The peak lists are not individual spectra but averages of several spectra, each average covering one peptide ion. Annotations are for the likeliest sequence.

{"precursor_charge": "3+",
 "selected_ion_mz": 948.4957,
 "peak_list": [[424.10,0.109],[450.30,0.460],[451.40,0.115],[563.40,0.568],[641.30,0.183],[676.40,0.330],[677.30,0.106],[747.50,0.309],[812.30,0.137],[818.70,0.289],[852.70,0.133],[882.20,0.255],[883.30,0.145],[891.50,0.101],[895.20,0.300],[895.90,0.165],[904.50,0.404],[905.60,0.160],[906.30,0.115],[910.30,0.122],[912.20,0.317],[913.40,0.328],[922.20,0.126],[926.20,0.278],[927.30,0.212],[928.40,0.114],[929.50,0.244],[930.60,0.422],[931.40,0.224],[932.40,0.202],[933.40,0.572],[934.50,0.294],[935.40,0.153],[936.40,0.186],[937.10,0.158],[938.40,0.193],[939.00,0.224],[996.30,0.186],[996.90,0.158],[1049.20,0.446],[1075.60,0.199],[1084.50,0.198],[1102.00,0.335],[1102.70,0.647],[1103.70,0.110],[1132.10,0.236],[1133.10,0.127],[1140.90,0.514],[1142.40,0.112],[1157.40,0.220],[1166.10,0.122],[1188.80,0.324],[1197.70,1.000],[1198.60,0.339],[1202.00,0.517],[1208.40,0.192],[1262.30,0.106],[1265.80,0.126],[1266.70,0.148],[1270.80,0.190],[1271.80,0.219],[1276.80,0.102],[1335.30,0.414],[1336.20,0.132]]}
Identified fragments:
- y_3 +FQR, 450.30
- y_4 +L, 563.40
- y_5 +L, 676.40
- y_6 +A, 747.50
- y_7 +W, 933.40
- y_10 +EDV, 1276.80
- y_13^2 +PYV, 818.70
- y_15^2 +LK, 939.00
- y_16^2 +N, 996.30
- y_18^2 +PD, 1102.00
- y_19^2 +Q, 1166.10
- y_20^2 +A, 1202.00
- y_22^2 +GA, 1265.80
- b_7, 641.30
- b_19^2, 1049.20
- b_20^2 +A, 1084.50
- b_21^2 +L, 1140.90
- b_22^2 +L, 1197.70
- b_24^2 +FQ, 1335.30
- b_20-18^2, 1075.60
- b_21-18^2, 1132.10
- b_22-18^2, 1188.80
- b_23-18^2, 1262.30
- y_3 iso1, 451.40
- y_5 iso1, 677.30
- y_7 iso1, 934.50
Hits: {"EALGAAQPDNLKPYVEDVWALLFQR": "99%"}
Molecular formula: C131H199N33O38
Theoretical neutral mass: 2842.4654 Da
Protein's organism: Rattus norvegicus
Order not fixed by the main ion series: E1-L3, G4-A5, P8-D9, L11-K12, P13-V15, E16-V18, F23-Q24

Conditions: Sample organism: Rattus norvegicus. Precursor fragmentation: CID. The fragment scans are low resolution (about ±0.5 m/z).